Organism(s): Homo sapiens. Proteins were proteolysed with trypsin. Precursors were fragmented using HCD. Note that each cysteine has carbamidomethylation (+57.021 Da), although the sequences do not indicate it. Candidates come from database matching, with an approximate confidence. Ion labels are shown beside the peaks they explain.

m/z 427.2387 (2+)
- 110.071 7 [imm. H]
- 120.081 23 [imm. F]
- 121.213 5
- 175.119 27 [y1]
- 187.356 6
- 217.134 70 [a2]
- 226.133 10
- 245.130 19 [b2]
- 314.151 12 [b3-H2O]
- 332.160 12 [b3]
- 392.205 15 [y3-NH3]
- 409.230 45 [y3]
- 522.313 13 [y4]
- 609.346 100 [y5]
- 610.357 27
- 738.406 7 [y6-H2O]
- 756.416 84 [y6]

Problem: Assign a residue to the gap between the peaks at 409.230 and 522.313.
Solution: Spacing 113.083 -> leucine or isoleucine (L/I), residue mass 113.084.

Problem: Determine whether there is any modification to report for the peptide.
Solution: No, nothing to report.

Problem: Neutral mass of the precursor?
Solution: 852.463 Da, calculated as (m/z − 1.00728) × 2.

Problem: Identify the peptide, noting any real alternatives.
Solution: PFSLPHR, probability 99%

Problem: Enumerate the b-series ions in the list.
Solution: b2 and b3.